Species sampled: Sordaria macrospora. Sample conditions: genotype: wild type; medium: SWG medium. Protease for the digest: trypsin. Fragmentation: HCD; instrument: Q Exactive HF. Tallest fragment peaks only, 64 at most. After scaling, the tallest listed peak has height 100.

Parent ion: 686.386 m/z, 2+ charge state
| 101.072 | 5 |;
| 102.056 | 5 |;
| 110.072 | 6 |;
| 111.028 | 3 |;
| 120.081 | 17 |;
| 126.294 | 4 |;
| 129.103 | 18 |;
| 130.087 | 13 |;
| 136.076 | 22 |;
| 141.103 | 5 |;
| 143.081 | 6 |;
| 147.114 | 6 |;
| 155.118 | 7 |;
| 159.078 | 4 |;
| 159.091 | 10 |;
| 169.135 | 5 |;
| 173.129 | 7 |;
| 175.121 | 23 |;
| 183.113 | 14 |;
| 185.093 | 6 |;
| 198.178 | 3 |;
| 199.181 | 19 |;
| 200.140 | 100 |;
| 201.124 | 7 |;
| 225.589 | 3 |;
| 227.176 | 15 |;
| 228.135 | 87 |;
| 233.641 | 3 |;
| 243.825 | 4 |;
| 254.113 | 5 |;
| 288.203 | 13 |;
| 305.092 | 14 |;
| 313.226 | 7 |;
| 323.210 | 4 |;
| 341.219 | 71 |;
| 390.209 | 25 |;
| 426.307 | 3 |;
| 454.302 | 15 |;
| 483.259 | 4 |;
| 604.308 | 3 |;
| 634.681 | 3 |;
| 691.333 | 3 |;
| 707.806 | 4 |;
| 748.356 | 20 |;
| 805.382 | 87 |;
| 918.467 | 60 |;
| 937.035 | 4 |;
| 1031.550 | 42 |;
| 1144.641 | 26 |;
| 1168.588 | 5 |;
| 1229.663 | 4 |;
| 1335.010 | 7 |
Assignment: NILLLGGSVDSQR, probability 99%
Molecular formula: C58H102N18O20; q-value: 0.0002; Protein match: Dynein light intermediate chain (SMACR_06004, A0A8S8ZEQ0); Species: Sordaria macrospora; Measured neutral mass: 1370.757 Da; Order taken from the database: N1-I2, V9-D10, S11-Q12
Fragment annotation:
200.140  a2
228.135  b2
805.382  y8
341.219  b3
918.467  y9
1031.550  y10
1144.641  y11
390.209  y3
175.121  y1
748.356  y7
199.181  int(IL-CO)
227.176  int(IL)
454.302  b4
313.226  a3
101.072  immonium Q
323.210  b3-H2O
426.307  a4
691.333  y6
604.308  y5